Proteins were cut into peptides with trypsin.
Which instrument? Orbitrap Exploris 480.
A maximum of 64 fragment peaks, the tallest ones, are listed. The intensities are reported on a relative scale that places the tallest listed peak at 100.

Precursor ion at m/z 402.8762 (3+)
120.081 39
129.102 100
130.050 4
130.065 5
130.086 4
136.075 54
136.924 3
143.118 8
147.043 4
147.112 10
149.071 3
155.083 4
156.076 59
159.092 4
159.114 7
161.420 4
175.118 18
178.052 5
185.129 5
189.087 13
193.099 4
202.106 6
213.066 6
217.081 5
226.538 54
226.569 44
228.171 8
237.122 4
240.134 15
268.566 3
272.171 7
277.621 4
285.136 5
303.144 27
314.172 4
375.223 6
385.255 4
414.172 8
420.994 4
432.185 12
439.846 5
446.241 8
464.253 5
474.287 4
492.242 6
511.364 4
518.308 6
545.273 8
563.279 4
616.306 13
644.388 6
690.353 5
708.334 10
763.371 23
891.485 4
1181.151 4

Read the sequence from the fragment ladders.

The neutral mass calculated from the precursor m/z 402.8762 and charge 3+ is 1205.607 Da.

y ladder, starting at 19.018 for water plus a proton, read from the C-terminus:
y1 156.076: +137.058 = H
y2 303.144: +147.068 = F
y3 432.185: +129.041 = E
y4 545.273: +113.088 = L/I
y5 616.306: +71.033 = A
y6 763.371: +147.065 = F
y7 891.485: +128.114 = K
MH+ exceeds the last y ion by 315.13, corresponding to possibly E + W

From these steps alone: (315.13 Da)KFALEFH. I and L are not distinguished.

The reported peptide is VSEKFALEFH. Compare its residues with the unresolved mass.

The gap of 315.13 is VSE, calculated 315.143.
Peptide mass: 1205.608 Da (calculated).

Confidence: 99%
Interpreted peaks: 120.081 -> immonium F, 156.076 -> y1, 159.114 -> a2, 285.136 -> y2-H2O, 303.144 -> y2, 314.172 -> int ALE, 414.172 -> y3-H2O, 432.185 -> y3, 446.241 -> y7 2+, 492.242 -> int SEKF, 545.273 -> y4, 616.306 -> y5, 763.371 -> y6, 891.485 -> y7